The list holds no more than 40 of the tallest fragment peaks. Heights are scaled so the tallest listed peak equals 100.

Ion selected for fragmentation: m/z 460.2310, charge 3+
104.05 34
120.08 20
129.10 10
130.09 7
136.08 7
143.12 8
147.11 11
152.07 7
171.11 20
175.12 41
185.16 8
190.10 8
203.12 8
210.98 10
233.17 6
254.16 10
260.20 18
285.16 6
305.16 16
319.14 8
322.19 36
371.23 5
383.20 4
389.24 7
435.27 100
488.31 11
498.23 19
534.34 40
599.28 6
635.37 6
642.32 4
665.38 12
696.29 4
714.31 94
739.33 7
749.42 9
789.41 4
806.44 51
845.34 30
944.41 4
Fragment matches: Imm-M = 104.05; Imm-F = 120.08; y1 = 175.12; b2 = 254.16; y2-NH3 = 305.16; y2 = 322.19; b3 = 383.20; y3 = 435.27; b4 = 498.23; y4 = 534.34; b5 = 599.28; y5 = 665.38; b6-H2O = 696.29; b6 = 714.31; b7 = 845.34; b8 = 944.41
Best hit: RPEDTDMVIFR
Match confidence: confident
Modified residues: none | Formula: C59H95N17O19S | Bonds covered: 9 of 10 | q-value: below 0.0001 | Protein: Isocitrate dehydrogenase [NADP] (icd, P39126) | Position in protein: 134-144 | Measured neutral mass: 1377.671 Da

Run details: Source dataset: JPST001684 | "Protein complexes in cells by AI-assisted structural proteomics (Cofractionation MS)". Sample source (organism): Bacillus subtilis subsp. subtilis str. 168. The sample: strain: 168. Proteolysis: trypsin. Data acquired on Q Exactive.